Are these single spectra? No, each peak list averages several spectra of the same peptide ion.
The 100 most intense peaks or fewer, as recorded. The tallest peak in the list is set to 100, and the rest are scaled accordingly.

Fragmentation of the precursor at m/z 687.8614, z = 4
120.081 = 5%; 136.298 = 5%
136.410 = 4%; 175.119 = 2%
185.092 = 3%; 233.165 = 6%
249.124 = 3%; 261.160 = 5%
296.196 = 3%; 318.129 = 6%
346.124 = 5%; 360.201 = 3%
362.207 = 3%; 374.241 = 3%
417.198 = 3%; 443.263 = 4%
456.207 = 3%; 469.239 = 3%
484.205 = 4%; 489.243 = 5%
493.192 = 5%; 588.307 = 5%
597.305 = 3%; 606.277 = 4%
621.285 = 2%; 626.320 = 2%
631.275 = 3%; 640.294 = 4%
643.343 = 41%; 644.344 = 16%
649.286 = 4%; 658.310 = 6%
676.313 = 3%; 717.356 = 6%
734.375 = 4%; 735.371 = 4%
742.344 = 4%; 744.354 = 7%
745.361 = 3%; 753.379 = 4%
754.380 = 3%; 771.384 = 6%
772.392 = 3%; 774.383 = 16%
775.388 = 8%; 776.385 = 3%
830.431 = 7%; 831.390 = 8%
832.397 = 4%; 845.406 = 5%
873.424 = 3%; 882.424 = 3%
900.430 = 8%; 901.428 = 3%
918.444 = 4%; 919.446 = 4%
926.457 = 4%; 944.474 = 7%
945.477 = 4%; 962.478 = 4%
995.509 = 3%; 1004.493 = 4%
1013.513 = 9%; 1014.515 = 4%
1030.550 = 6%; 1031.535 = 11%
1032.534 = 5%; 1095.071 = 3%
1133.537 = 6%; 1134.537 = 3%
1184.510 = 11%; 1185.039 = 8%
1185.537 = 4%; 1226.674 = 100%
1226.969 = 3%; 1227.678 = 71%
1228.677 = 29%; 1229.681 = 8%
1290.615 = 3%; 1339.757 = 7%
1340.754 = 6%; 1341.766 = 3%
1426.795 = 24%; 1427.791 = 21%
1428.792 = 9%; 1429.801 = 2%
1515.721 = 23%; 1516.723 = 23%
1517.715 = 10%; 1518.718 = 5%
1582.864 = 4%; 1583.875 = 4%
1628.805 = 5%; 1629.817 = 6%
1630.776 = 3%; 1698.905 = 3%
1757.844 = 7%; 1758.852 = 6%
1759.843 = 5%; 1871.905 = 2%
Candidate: VGM[Oxidation]TRIFTEDGVSIPVTVIEVEANR (confidence 0.99)
PTMs: oxidation on M3
Molecular formula: C119H198N32O40S
Monoisotopic mass: 2747.4164 Da
Bonds covered: 11 of 24
Species: Escherichia coli
Residues the ladder does not order: V1-D10, G11-V12, P15-V16, T17-V18, A23-N24
What each peak is: 1226.674 = y11, 1227.678 = y11 13C, 1228.677 = y11 13C2, 1426.795 = y13, 1427.791 = y13 13C, 1428.792 = y13 13C2, 1013.513 = y9-NH3, 1229.681 = y11 13C3, 1339.757 = y12, 830.431 = y7, 1340.754 = y12 13C, 717.356 = y6, 1030.550 = y9, 120.081 = F immonium, 489.243 = y4, 588.307 = y5, 346.124 = int TED, 493.192 = int FTED, 1014.515 = y9-NH3 13C, 753.379 = b14-NH3²⁺, 1582.864 = y15, 1583.875 = y15 13C, 362.207 = int IFT, 360.201 = y3, 1341.766 = y12 13C2, 175.119 = y1, 1429.801 = y13 13C3

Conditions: Species of origin: Escherichia coli. The fragmentation method was HCD.